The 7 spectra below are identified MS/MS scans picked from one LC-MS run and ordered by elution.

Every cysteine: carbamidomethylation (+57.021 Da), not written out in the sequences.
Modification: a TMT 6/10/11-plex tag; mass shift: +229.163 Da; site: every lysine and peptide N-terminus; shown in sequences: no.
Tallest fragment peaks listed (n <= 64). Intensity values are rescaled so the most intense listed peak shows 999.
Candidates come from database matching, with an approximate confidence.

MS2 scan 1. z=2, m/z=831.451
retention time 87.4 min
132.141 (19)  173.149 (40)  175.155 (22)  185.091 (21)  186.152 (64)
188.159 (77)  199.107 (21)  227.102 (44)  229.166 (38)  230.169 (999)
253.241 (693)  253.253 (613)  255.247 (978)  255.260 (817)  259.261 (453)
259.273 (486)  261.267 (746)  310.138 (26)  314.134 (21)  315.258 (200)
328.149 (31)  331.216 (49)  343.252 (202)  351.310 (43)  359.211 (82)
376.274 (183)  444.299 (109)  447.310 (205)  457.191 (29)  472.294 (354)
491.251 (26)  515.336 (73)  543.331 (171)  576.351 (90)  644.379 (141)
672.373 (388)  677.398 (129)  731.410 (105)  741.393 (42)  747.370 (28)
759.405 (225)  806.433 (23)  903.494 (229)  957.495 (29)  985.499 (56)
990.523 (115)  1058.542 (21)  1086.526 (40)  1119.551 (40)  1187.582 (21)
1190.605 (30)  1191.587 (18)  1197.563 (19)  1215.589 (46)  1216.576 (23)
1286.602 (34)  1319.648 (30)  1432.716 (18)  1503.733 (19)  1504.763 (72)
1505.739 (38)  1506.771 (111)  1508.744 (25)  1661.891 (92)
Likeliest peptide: LEAESPETEAK
Match confidence: 99%
Molecular formula: C66[13C]8H122N14[15N]2O26; Neutral mass: 1660.887 Da
What each peak is:
132.141 (19) [?]  173.149 (40) [?]  175.155 (22) [?]  185.091 (21) [?]  186.152 (64) [?]
188.159 (77) [?]  199.107 (21) [?]  227.102 (44) [?]  229.166 (38) [?]  230.169 (999) [cleaved tag]
253.241 (693) [?]  253.253 (613) [?]  255.247 (978) [?]  255.260 (817) [?]  259.261 (453) [?]
259.273 (486) [?]  261.267 (746) [?]  310.138 (26) [internal PET-18]  314.134 (21) [internal ESP]  315.258 (200) [a1]
328.149 (31) [internal PET]  331.216 (49) [?]  343.252 (202) [b1]  351.310 (43) [?]  359.211 (82) [?]
376.274 (183) [y1]  444.299 (109) [a2]  447.310 (205) [y2]  457.191 (29) [internal PETE]  472.294 (354) [b2]
491.251 (26) [?]  515.336 (73) [a3]  543.331 (171) [b3]  576.351 (90) [y3]  644.379 (141) [a4]
672.373 (388) [b4]  677.398 (129) [y4]  731.410 (105) [a5]  741.393 (42) [b5-18]  747.370 (28) [?]
759.405 (225) [b5]  806.433 (23) [?]  903.494 (229) [y6]  957.495 (29) [?]  985.499 (56) [b7]
990.523 (115) [y7]  1058.542 (21) [?]  1086.526 (40) [?]  1119.551 (40) [?]  1187.582 (21) [?]
1190.605 (30) [y9]  1191.587 (18) [?]  1197.563 (19) [?]  1215.589 (46) [b9]  1216.576 (23) [?]
1286.602 (34) [?]  1319.648 (30) [y10]  1432.716 (18) [?]  1503.733 (19) [?]  1504.763 (72) [?]
1505.739 (38) [?]  1506.771 (111) [?]  1508.744 (25) [?]  1661.891 (92) [parent]

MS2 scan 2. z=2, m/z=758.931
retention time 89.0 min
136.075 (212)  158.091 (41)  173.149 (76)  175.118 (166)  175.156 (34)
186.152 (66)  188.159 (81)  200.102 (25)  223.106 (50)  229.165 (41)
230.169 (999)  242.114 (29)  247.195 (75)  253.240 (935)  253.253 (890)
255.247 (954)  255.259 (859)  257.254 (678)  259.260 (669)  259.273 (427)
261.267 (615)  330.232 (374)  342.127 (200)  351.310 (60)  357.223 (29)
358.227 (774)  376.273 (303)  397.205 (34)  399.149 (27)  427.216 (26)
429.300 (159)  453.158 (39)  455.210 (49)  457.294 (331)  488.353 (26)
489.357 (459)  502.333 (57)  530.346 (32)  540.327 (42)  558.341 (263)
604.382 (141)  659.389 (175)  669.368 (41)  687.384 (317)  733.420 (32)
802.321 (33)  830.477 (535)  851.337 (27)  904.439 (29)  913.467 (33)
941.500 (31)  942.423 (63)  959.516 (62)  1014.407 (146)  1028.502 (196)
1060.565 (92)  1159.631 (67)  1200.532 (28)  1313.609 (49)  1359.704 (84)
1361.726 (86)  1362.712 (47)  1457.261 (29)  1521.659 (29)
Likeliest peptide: QVTEPEDIK
Match confidence: 99%
Molecular formula: C61[13C]8H115N13[15N]2O22; From protein: Solute carrier family 39 (Zinc transporter), member 7 (MGAL_10B081194, A0A8B6DI22); Neutral mass: 1515.847 Da
What each peak is:
136.075 (212) [?]  158.091 (41) [?]  173.149 (76) [?]  175.118 (166) [?]  175.156 (34) [?]
186.152 (66) [?]  188.159 (81) [?]  200.102 (25) [?]  223.106 (50) [?]  229.165 (41) [?]
230.169 (999) [cleaved tag]  242.114 (29) [?]  247.195 (75) [?]  253.240 (935) [?]  253.253 (890) [?]
255.247 (954) [?]  255.259 (859) [?]  257.254 (678) [?]  259.260 (669) [?]  259.273 (427) [?]
261.267 (615) [?]  330.232 (374) [a1]  342.127 (200) [internal PED]  351.310 (60) [?]  357.223 (29) [?]
358.227 (774) [b1]  376.273 (303) [y1]  397.205 (34) [?]  399.149 (27) [?]  427.216 (26) [internal VTEP]
429.300 (159) [a2]  453.158 (39) [?]  455.210 (49) [internal PEDI]  457.294 (331) [b2]  488.353 (26) [?]
489.357 (459) [y2]  502.333 (57) [?]  530.346 (32) [a3]  540.327 (42) [b3-18]  558.341 (263) [b3]
604.382 (141) [y3]  659.389 (175) [a4]  669.368 (41) [b4-18]  687.384 (317) [b4]  733.420 (32) [y4]
802.321 (33) [?]  830.477 (535) [y5]  851.337 (27) [?]  904.439 (29) [?]  913.467 (33) [?]
941.500 (31) [y6-18]  942.423 (63) [?]  959.516 (62) [y6]  1014.407 (146) [?]  1028.502 (196) [b7]
1060.565 (92) [y7]  1159.631 (67) [y8]  1200.532 (28) [?]  1313.609 (49) [?]  1359.704 (84) [?]
1361.726 (86) [?]  1362.712 (47) [?]  1457.261 (29) [?]  1521.659 (29) [?]

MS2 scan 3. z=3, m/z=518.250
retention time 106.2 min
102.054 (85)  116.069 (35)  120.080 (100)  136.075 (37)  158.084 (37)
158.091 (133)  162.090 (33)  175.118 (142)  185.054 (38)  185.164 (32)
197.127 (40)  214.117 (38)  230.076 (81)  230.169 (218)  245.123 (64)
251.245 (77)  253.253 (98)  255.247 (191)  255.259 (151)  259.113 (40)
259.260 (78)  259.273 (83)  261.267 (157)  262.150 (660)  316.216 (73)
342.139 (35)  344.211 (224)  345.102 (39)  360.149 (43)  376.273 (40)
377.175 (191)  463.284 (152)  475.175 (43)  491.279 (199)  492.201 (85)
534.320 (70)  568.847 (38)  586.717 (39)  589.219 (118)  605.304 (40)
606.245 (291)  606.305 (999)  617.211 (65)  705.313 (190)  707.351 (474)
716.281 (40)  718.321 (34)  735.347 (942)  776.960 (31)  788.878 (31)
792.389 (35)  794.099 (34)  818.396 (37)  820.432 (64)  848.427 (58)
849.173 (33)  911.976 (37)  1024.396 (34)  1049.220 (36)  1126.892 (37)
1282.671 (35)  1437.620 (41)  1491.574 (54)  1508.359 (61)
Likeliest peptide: NFDEIVNDDSR
Match confidence: 99%
Molecular formula: C62[13C]4H102N17[15N]O25; From protein: Protein disulfide-isomerase (MGAL_10B041861, A0A8B6G1S8); Neutral mass: 1551.728 Da
What each peak is:
102.054 (85) [imm(E)]  116.069 (35) [?]  120.080 (100) [imm(F)]  136.075 (37) [?]  158.084 (37) [?]
158.091 (133) [y1-17]  162.090 (33) [?]  175.118 (142) [y1]  185.054 (38) [?]  185.164 (32) [?]
197.127 (40) [?]  214.117 (38) [internal VN]  230.076 (81) [internal ND]  230.169 (218) [cleaved tag]  245.123 (64) [y2-17]
251.245 (77) [?]  253.253 (98) [?]  255.247 (191) [?]  255.259 (151) [?]  259.113 (40) [?]
259.260 (78) [?]  259.273 (83) [?]  261.267 (157) [?]  262.150 (660) [y2]  316.216 (73) [a1]
342.139 (35) [?]  344.211 (224) [b1]  345.102 (39) [internal NDD]  360.149 (43) [y3-17]  376.273 (40) [?]
377.175 (191) [y3]  463.284 (152) [a2]  475.175 (43) [y4-17]  491.279 (199) [b2]  492.201 (85) [y4]
534.320 (70) [?]  568.847 (38) [?]  586.717 (39) [?]  589.219 (118) [y5-17]  605.304 (40) [?]
606.245 (291) [y5]  606.305 (999) [b3]  617.211 (65) [?]  705.313 (190) [y6]  707.351 (474) [a4]
716.281 (40) [?]  718.321 (34) [b4-17]  735.347 (942) [b4]  776.960 (31) [?]  788.878 (31) [?]
792.389 (35) [?]  794.099 (34) [?]  818.396 (37) [y7]  820.432 (64) [a5]  848.427 (58) [b5]
849.173 (33) [?]  911.976 (37) [?]  1024.396 (34) [?]  1049.220 (36) [?]  1126.892 (37) [?]
1282.671 (35) [?]  1437.620 (41) [?]  1491.574 (54) [?]  1508.359 (61) [?]

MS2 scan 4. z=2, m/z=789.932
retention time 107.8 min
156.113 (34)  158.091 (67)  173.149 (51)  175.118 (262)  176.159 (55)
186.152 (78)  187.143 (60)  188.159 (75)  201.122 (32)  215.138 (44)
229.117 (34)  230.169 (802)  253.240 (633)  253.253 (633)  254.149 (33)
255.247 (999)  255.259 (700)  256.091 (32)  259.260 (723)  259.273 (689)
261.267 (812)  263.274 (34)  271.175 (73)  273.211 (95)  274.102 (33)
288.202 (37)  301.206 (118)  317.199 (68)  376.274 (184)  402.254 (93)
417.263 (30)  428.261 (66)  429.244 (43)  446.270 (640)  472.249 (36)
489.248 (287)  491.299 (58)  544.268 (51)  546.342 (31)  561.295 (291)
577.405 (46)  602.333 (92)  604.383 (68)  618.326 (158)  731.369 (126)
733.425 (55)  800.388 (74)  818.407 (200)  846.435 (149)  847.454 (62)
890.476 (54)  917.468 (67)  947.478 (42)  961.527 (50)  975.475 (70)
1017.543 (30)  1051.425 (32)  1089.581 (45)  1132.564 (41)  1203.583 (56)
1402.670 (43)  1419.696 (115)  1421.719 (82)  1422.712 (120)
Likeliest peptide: ATTDLDELDK
Match confidence: 90%
Molecular formula: C62[13C]8H117N13[15N]2O25; Neutral mass: 1577.849 Da
What each peak is:
156.113 (34) [?]  158.091 (67) [?]  173.149 (51) [?]  175.118 (262) [?]  176.159 (55) [?]
186.152 (78) [?]  187.143 (60) [?]  188.159 (75) [?]  201.122 (32) [?]  215.138 (44) [?]
229.117 (34) [?]  230.169 (802) [cleaved tag]  253.240 (633) [?]  253.253 (633) [?]  254.149 (33) [?]
255.247 (999) [?]  255.259 (700) [?]  256.091 (32) [?]  259.260 (723) [?]  259.273 (689) [?]
261.267 (812) [?]  263.274 (34) [?]  271.175 (73) [?]  273.211 (95) [a1]  274.102 (33) [?]
288.202 (37) [?]  301.206 (118) [b1]  317.199 (68) [?]  376.274 (184) [y1]  402.254 (93) [b2]
417.263 (30) [?]  428.261 (66) [?]  429.244 (43) [?]  446.270 (640) [?]  472.249 (36) [?]
489.248 (287) [?]  491.299 (58) [y2]  544.268 (51) [?]  546.342 (31) [?]  561.295 (291) [?]
577.405 (46) [?]  602.333 (92) [?]  604.383 (68) [y3]  618.326 (158) [b4]  731.369 (126) [?]
733.425 (55) [y4]  800.388 (74) [?]  818.407 (200) [?]  846.435 (149) [b6]  847.454 (62) [?]
890.476 (54) [?]  917.468 (67) [?]  947.478 (42) [a7]  961.527 (50) [y6]  975.475 (70) [b7]
1017.543 (30) [?]  1051.425 (32) [?]  1089.581 (45) [?]  1132.564 (41) [?]  1203.583 (56) [b9]
1402.670 (43) [?]  1419.696 (115) [?]  1421.719 (82) [?]  1422.712 (120) [?]

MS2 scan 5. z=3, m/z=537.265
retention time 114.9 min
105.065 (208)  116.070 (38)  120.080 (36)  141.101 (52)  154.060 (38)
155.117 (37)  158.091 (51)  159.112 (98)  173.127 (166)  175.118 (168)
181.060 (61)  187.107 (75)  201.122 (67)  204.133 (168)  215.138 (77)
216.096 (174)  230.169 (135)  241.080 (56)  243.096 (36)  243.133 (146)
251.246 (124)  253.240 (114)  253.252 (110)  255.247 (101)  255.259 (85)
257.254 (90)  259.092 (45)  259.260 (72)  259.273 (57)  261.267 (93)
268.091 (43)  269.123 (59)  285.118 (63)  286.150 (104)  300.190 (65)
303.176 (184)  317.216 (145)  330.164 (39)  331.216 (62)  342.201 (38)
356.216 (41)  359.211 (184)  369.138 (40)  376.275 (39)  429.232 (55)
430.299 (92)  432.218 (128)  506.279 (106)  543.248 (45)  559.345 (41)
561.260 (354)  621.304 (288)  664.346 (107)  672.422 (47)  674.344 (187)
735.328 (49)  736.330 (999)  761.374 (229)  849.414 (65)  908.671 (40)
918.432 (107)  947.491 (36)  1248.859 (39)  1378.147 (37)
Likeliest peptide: EFDDLSIEEQR
Match confidence: 99%
Molecular formula: C66[13C]4H109N16[15N]O26; From protein: Calcium-transporting ATPase (MGAL_10B034809, A0A8B6G4E0); Neutral mass: 1608.773 Da
What each peak is:
105.065 (208) [?]  116.070 (38) [?]  120.080 (36) [imm(F)]  141.101 (52) [?]  154.060 (38) [?]
155.117 (37) [?]  158.091 (51) [y1-17]  159.112 (98) [?]  173.127 (166) [internal LS-28]  175.118 (168) [y1]
181.060 (61) [?]  187.107 (75) [?]  201.122 (67) [internal LS]  204.133 (168) [?]  215.138 (77) [internal IE-28]
216.096 (174) [?]  230.169 (135) [cleaved tag]  241.080 (56) [internal EE-18]  243.096 (36) [?]  243.133 (146) [internal IE]
251.246 (124) [?]  253.240 (114) [?]  253.252 (110) [?]  255.247 (101) [?]  255.259 (85) [?]
257.254 (90) [?]  259.092 (45) [internal EE]  259.260 (72) [?]  259.273 (57) [?]  261.267 (93) [?]
268.091 (43) [?]  269.123 (59) [?]  285.118 (63) [?]  286.150 (104) [y2-17]  300.190 (65) [?]
303.176 (184) [y2]  317.216 (145) [?]  330.164 (39) [internal SIE]  331.216 (62) [a1]  342.201 (38) [?]
356.216 (41) [?]  359.211 (184) [b1]  369.138 (40) [?]  376.275 (39) [?]  429.232 (55) [internal DLSI]
430.299 (92) [?]  432.218 (128) [y3]  506.279 (106) [b2]  543.248 (45) [y4-18]  559.345 (41) [?]
561.260 (354) [y4]  621.304 (288) [b3]  664.346 (107) [?]  672.422 (47) [?]  674.344 (187) [y5]
735.328 (49) [?]  736.330 (999) [b4]  761.374 (229) [y6]  849.414 (65) [b5]  908.671 (40) [?]
918.432 (107) [b6-18]  947.491 (36) [?]  1248.859 (39) [?]  1378.147 (37) [?]

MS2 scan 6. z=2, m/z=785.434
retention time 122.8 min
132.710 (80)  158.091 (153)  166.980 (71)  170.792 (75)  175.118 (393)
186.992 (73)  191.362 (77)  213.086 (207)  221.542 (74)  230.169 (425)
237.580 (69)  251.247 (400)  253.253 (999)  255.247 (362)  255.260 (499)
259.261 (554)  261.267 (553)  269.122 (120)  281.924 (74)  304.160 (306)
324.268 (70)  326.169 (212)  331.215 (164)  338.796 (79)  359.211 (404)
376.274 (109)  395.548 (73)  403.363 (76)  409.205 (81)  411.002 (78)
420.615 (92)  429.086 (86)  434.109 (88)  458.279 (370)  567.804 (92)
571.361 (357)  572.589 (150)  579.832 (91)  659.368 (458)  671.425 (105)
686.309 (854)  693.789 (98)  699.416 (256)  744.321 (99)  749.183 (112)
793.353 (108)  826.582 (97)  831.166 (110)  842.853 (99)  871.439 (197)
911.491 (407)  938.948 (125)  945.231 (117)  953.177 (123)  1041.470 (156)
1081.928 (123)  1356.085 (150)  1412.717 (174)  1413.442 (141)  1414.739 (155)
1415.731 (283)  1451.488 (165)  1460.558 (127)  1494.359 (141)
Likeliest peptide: EVIQPDILEER
Match confidence: 99%
Molecular formula: C66[13C]4H117N16[15N]O23; From protein: E3 ubiquitin-protein ligase HECTD4 (MGAL_10B094091, A0A8B6H2D4); Neutral mass: 1568.853 Da
What each peak is:
132.710 (80) [?]  158.091 (153) [y1-17]  166.980 (71) [?]  170.792 (75) [?]  175.118 (393) [y1]
186.992 (73) [?]  191.362 (77) [?]  213.086 (207) [?]  221.542 (74) [?]  230.169 (425) [cleaved tag]
237.580 (69) [?]  251.247 (400) [?]  253.253 (999) [?]  255.247 (362) [?]  255.260 (499) [?]
259.261 (554) [?]  261.267 (553) [?]  269.122 (120) [?]  281.924 (74) [?]  304.160 (306) [y2]
324.268 (70) [?]  326.169 (212) [internal PDI]  331.215 (164) [a1]  338.796 (79) [?]  359.211 (404) [b1]
376.274 (109) [?]  395.548 (73) [?]  403.363 (76) [?]  409.205 (81) [?]  411.002 (78) [?]
420.615 (92) [?]  429.086 (86) [?]  434.109 (88) [?]  458.279 (370) [b2]  567.804 (92) [?]
571.361 (357) [b3]  572.589 (150) [?]  579.832 (91) [?]  659.368 (458) [y5]  671.425 (105) [a4]
686.309 (854) [?]  693.789 (98) [?]  699.416 (256) [b4]  744.321 (99) [?]  749.183 (112) [?]
793.353 (108) [?]  826.582 (97) [?]  831.166 (110) [?]  842.853 (99) [?]  871.439 (197) [y7]
911.491 (407) [b6]  938.948 (125) [?]  945.231 (117) [?]  953.177 (123) [?]  1041.470 (156) [?]
1081.928 (123) [?]  1356.085 (150) [?]  1412.717 (174) [?]  1413.442 (141) [?]  1414.739 (155) [?]
1415.731 (283) [?]  1451.488 (165) [?]  1460.558 (127) [?]  1494.359 (141) [?]

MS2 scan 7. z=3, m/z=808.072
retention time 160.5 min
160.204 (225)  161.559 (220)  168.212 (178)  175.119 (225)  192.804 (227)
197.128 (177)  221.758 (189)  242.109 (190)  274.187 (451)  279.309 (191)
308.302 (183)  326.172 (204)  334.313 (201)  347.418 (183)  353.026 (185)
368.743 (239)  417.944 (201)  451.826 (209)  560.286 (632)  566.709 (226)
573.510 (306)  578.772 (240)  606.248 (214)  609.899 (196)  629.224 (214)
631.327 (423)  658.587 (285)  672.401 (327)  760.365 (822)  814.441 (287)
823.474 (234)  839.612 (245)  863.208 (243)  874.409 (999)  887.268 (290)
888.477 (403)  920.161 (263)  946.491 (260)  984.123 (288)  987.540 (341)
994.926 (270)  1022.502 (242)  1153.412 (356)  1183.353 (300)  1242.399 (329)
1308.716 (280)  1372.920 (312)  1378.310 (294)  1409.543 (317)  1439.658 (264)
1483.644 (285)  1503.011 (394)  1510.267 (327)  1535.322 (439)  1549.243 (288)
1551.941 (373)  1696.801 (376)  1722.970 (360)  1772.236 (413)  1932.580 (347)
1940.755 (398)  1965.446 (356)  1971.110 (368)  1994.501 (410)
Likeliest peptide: DTNAENITESMVSEGLVEVR
Match confidence: 90%
Molecular formula: C97[13C]4H169N26[15N]O39S; From protein: Staphylococcal nuclease domain-containing protein 1 (MGAL_10B092222A, A0A8B6CGD1); Neutral mass: 2421.194 Da
What each peak is:
160.204 (225) [?]  161.559 (220) [?]  168.212 (178) [?]  175.119 (225) [y1]  192.804 (227) [?]
197.128 (177) [?]  221.758 (189) [?]  242.109 (190) [?]  274.187 (451) [y2]  279.309 (191) [?]
308.302 (183) [?]  326.172 (204) [?]  334.313 (201) [?]  347.418 (183) [?]  353.026 (185) [?]
368.743 (239) [?]  417.944 (201) [?]  451.826 (209) [?]  560.286 (632) [b3]  566.709 (226) [?]
573.510 (306) [?]  578.772 (240) [?]  606.248 (214) [?]  609.899 (196) [?]  629.224 (214) [?]
631.327 (423) [b4]  658.587 (285) [?]  672.401 (327) [y6]  760.365 (822) [b5]  814.441 (287) [?]
823.474 (234) [?]  839.612 (245) [?]  863.208 (243) [?]  874.409 (999) [b6]  887.268 (290) [?]
888.477 (403) [y8]  920.161 (263) [?]  946.491 (260) [?]  984.123 (288) [?]  987.540 (341) [y9]
994.926 (270) [?]  1022.502 (242) [?]  1153.412 (356) [?]  1183.353 (300) [?]  1242.399 (329) [?]
1308.716 (280) [?]  1372.920 (312) [?]  1378.310 (294) [?]  1409.543 (317) [?]  1439.658 (264) [?]
1483.644 (285) [?]  1503.011 (394) [?]  1510.267 (327) [?]  1535.322 (439) [?]  1549.243 (288) [?]
1551.941 (373) [?]  1696.801 (376) [?]  1722.970 (360) [?]  1772.236 (413) [?]  1932.580 (347) [?]
1940.755 (398) [?]  1965.446 (356) [?]  1971.110 (368) [?]  1994.501 (410) [?]

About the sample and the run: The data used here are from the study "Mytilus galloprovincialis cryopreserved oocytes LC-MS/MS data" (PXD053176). The specimen is from Mytilus galloprovincialis. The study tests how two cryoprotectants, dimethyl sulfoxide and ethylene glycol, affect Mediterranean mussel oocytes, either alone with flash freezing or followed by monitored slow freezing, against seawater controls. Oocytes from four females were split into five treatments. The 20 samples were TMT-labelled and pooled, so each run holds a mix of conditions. The sample: material: oocytes; multiplexed conditions: seawater control, DMSO 1.5 M, ethylene glycol 1.5 M, each cryoprotectant with flash freezing or monitored slow freezing; fraction: 1. The enzyme used for digestion was trypsin. For these measurements the instrument was LTQ Orbitrap Elite.